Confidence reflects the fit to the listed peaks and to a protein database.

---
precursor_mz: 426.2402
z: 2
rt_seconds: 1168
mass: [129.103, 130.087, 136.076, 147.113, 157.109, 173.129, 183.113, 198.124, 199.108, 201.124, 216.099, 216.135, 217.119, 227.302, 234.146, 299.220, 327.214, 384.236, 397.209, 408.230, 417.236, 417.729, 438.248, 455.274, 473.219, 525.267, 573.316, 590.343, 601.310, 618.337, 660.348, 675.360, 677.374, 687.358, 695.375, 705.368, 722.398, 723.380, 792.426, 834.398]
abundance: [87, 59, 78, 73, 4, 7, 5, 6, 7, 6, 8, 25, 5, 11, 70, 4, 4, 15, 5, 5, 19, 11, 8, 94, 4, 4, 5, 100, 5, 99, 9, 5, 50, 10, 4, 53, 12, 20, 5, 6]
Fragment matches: 147.113 (y(1) +K), 234.146 (y(2) +S), 397.209 (y(3) +Y), 525.267 (y(5) +GA), 695.375 (y(7) +AV), 327.214 (b(3) +RAV), 384.236 (b(4) +G), 455.274 (b(5) +A), 618.337 (b(6) +Y), 705.368 (b(7) +S), 129.103 (y(1)-H2O), 130.087 (y(1)-NH3), 216.135 (y(2)-H2O), 217.119 (y(2)-NH3), 438.248 (b(5)-NH3), 601.310 (b(6)-NH3), 687.358 (b(7)-H2O), 299.220 (a(3)), 590.343 (a(6)), 677.374 (a(7)), 417.236 (precursor-H2O^2), 417.729 (precursor-NH3^2), 136.076 (imm. Y)
Candidates:
1) RAVGAYSK - near certain, 99%
Chemical formula: C37H62N12O11
Calculated mass: 850.4661 Da
Precursor mass error: -0.3 ppm
Backbone bonds with an ion: 6 of 7
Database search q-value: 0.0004
Neutral mass: 850.466 Da
Order taken from the database: A2-V3

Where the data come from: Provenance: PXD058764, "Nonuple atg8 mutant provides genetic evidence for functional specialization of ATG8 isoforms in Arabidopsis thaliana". Origin (species): Arabidopsis thaliana. The sample: strain: Col-0; material: seedlings, 7-day-old; extract: streptavidin pull-down of biotinylated proteins, on-bead trypsin digest. Protein cleavage by trypsin. Data were collected with HCD fragmentation on Orbitrap Exploris 480.